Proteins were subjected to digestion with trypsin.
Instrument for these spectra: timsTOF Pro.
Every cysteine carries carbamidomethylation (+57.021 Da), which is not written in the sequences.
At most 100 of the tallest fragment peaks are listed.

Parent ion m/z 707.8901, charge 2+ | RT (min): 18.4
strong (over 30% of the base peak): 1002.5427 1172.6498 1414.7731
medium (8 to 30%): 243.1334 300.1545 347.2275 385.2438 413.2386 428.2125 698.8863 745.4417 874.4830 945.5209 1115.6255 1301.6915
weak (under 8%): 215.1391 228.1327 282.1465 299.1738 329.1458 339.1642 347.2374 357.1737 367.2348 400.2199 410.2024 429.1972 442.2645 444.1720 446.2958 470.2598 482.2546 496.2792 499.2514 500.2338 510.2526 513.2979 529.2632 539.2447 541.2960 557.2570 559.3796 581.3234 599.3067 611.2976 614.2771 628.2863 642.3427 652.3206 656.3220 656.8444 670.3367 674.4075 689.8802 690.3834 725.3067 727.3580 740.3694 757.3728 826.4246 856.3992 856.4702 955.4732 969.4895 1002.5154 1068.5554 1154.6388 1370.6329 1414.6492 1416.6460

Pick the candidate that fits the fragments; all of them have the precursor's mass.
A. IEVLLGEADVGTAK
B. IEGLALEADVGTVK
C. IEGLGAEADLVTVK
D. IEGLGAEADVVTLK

Answer C: IEGLGAEADLVTVK. Matches among the b and y ions: 3 for A, 9 for B, 20 for C and 17 for D.

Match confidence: confident
Ion assignments:
mz,ion
347.2275,y3
446.2958,y4
559.3796,y5
674.4075,y6
745.4417,y7
874.4830,y8
945.5209,y9
1002.5427,y10
1115.6255,y11
1172.6498,y12
1301.6915,y13
243.1334,b2
300.1545,b3
413.2386,b4
470.2598,b5
541.2960,b6
670.3367,b7
856.3992,b9
969.4895,b10
1068.5554,b11
856.4702,y8-18
1154.6388,y12-18
642.3427,y13-18^2+
282.1465,b3-18
215.1391,a2
385.2438,a4
442.2645,a5
513.2979,a6
698.8863,prec-18^2+
1414.7731,prec
228.1327,internal GLG
329.1458,internal GAEA
357.1737,internal EGLG
429.1972,internal EADL